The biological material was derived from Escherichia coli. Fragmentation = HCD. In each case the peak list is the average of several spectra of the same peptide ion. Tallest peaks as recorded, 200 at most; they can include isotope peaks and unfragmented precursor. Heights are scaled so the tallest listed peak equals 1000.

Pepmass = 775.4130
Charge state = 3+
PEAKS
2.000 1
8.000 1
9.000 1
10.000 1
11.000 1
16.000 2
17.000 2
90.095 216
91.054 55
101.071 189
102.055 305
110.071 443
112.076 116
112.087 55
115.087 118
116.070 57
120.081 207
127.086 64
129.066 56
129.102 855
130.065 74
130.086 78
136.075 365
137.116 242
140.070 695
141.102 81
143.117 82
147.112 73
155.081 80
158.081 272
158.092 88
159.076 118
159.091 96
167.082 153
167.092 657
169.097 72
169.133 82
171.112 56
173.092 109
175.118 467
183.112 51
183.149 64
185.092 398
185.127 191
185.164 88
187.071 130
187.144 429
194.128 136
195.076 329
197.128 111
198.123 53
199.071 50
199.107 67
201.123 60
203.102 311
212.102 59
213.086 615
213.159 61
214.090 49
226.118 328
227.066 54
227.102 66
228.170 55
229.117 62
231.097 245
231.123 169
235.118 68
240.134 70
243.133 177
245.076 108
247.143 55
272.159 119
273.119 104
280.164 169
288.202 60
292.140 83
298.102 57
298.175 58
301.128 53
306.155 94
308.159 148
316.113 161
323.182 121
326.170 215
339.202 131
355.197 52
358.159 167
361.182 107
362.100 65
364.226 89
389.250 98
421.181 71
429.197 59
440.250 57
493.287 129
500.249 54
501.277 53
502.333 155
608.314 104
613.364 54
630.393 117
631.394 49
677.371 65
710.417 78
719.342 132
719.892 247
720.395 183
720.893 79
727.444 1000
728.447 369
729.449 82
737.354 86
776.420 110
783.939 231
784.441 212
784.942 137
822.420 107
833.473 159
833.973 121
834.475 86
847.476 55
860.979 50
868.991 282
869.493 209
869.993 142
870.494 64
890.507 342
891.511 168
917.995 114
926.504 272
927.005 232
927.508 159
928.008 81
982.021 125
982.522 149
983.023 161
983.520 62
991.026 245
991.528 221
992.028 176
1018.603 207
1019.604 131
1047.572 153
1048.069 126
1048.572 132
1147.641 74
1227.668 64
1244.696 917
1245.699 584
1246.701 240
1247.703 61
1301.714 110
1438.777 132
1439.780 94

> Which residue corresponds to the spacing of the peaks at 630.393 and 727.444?
It works out to 97.051, which fits proline (P) (residue mass 97.053).

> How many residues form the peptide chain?
The peptide is 19 residues long.

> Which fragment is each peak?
[(175.12, "y1 +R"), (288.20, "y2 +I"), (389.25, "y3 +T"), (502.33, "y4 +L"), (630.39, "y5 +Q"), (727.44, "y6 +P"), (364.23, "y6 2+"), (890.51, "y7 +Y"), (1018.60, "y8 +K"), (1147.64, "y9 +E"), (1244.70, "y10 +P"), (1438.78, "y11 +H[Carbamidomethyl]"), (719.89, "y11 2+"), (783.94, "y12 2+ +K"), (833.47, "y13 2+ +V"), (868.99, "y14 2+ +A"), (926.50, "y15 2+ +D"), (991.03, "y16 2+ +E"), (1047.57, "y17 2+ +L"), (231.10, "b2 +ET"), (158.09, "y1-NH3"), (613.36, "y5-NH3"), (710.42, "y6-NH3"), (1227.67, "y10-NH3"), (918.00, "y15-NH3 2+"), (982.02, "y16-H2O 2+"), (213.09, "b2-H2O"), (326.17, "b3-H2O"), (102.06, "a1"), (203.10, "a2"), (143.12, "int(AV-CO)"), (159.08, "int(DA-CO)"), (171.11, "int(AV)"), (187.07, "int(DA)"), (198.12, "int(PQ-CO)"), (199.11, "int(PE-CO)"), (226.12, "int(PQ)"), (227.07, "int(ED-H2O)"), (227.10, "int(PE)"), (228.17, "int(VK)"), (243.13, "int(LE)"), (245.08, "int(ED)"), (292.14, "int(H[Carbamidomethyl]P)"), (298.10, "int(EDA-H2O)"), (316.11, "int(EDA)"), (323.18, "int(KH[Carbamidomethyl])"), (339.20, "int(PQL)"), (355.20, "int(PEK)"), (358.16, "int(LED)"), (421.18, "int(H[Carbamidomethyl]PE)"), (429.20, "int(LEDA)"), (440.25, "int(PQLT)"), (493.29, "int(AVKH[Carbamidomethyl])"), (101.07, "imm Q"), (110.07, "imm H"), (112.09, "imm R-NH3"), (136.08, "imm Y"), (214.09, "b2-H2O 13C"), (631.39, "y5 13C"), (720.40, "y11 2+ 13C"), (720.89, "y11 2+ 13C2"), (728.45, "y6 13C"), (729.45, "y6 13C2"), (784.44, "y12 2+ 13C"), (784.94, "y12 2+ 13C2"), (833.97, "y13 2+ 13C"), (834.48, "y13 2+ 13C2"), (869.49, "y14 2+ 13C"), (869.99, "y14 2+ 13C2"), (870.49, "y14 2+ 13C3"), (891.51, "y7 13C"), (927.01, "y15 2+ 13C"), (927.51, "y15 2+ 13C2"), (928.01, "y15 2+ 13C3"), (982.52, "y16-H2O 2+ 13C"), (983.02, "y16-H2O 2+ 13C2"), (983.52, "y16-H2O 2+ 13C3"), (991.53, "y16 2+ 13C"), (992.03, "y16 2+ 13C2"), (1019.60, "y8 13C"), (1048.07, "y17 2+ 13C"), (1048.57, "y17 2+ 13C2"), (1245.70, "y10 13C"), (1246.70, "y10 13C2"), (1247.70, "y10 13C3"), (1439.78, "y11 13C")]

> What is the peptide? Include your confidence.
* ETLEDAVKH[Carbamidomethyl]PEKYPQLTIR (prob. 0.98)

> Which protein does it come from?
Autonomous glycyl radical cofactor (grcA, P68066), residues 81 to 99.

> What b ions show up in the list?
b2.

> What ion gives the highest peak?
Assignment for m/z 727.444: y6, i.e. the last 6 residues (PQLTIR), charge 1+.

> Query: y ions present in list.
y1, y2, y3, y4, y5, y6, y7, y8, y9, y10, y11, y12, y13, y14, y15, y16 and y17.